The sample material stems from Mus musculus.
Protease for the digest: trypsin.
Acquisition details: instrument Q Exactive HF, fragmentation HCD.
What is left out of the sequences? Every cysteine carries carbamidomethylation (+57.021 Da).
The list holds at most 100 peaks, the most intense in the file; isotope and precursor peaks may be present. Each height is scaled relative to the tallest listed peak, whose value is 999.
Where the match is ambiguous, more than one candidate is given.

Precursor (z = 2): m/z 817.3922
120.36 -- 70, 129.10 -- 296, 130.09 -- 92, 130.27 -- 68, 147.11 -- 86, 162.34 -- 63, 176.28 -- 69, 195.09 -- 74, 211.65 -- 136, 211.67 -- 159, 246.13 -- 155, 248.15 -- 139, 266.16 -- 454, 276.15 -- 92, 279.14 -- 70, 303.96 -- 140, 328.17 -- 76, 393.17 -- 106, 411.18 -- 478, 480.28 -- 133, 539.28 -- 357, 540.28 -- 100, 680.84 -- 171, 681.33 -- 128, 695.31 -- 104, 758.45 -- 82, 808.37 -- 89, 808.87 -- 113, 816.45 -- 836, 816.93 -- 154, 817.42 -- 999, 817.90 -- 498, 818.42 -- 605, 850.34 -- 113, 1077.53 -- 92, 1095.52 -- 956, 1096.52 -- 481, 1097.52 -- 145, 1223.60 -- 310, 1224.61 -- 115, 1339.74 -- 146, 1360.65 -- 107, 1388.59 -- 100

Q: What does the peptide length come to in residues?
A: It has 13 residues.

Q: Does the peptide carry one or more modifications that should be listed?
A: None to report.

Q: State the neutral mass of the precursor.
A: Take the m/z, subtract 1.00728, multiply what remains by 2, and you get 1632.770 Da.

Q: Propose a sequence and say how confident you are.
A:
  CIHKPTCQEYAVK	secure

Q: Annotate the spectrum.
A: y9 at 1095.52; y9 M+1 at 1096.52; b3 at 411.18; internal HK at 266.16; b4 at 539.28; y10 at 1223.60; y1-H2O at 129.10; y11^2 at 680.84; a2 at 246.13; y9 M+2 at 1097.52; y4 at 480.28; precursor-NH3^2 at 808.87; y11 at 1360.65; b3-H2O at 393.17; b4 M+1 at 540.28; b11 at 1388.59; y1-NH3 at 130.09; precursor-H2O^2 at 808.37; y1 at 147.11